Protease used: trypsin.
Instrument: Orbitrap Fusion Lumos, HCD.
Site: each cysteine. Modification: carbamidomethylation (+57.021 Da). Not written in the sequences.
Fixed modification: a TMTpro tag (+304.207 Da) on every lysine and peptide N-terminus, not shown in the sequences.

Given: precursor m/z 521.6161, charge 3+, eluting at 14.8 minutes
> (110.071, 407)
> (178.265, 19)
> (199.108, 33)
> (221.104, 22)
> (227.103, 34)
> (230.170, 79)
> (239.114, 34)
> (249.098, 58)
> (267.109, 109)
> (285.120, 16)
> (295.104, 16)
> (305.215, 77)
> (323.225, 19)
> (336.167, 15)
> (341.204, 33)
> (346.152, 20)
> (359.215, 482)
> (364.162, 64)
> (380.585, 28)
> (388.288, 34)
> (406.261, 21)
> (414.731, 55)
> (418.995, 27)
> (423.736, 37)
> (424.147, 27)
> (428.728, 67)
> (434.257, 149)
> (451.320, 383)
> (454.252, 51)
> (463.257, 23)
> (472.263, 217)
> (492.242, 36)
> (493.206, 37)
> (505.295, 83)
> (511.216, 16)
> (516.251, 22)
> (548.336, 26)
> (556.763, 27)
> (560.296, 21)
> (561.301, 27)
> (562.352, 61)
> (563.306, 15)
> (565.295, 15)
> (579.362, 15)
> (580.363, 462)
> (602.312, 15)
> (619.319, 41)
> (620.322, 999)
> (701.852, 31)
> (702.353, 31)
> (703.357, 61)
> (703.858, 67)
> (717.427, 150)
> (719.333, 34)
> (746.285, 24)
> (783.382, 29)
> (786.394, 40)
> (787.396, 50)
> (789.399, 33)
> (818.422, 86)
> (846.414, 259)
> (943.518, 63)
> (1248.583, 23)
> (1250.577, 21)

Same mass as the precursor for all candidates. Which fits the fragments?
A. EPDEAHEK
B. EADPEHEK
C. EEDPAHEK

Answer B: EADPEHEK. In terms of matched b and y ions, the counts are 9 for A, 14 for B and 10 for C.

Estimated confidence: 99%
Ion assignments: 110.071 = H immonium | 199.108 = int PE-CO | 227.103 = int PE | 239.114 = int EH-CO | 249.098 = int EH-H2O | 267.109 = int EH | 305.215 = whole tag | 346.152 = int PEH-H2O | 359.215 = y3++ | 364.162 = int PEH | 406.261 = a1 | 414.731 = y4-H2O++ | 423.736 = y4++ | 434.257 = b1 | 451.320 = y1 | 463.257 = y5-H2O++ | 472.263 = y5++ | 492.242 = b6++ | 493.206 = int PEHE | 505.295 = b2 | 556.763 = b7++ | 562.352 = y2-H2O | 565.295 = y7++ | 580.363 = y2 | 602.312 = b3-H2O | 620.322 = b3 | 717.427 = y3 | 818.422 = a5 | 846.414 = b5 | 943.518 = y5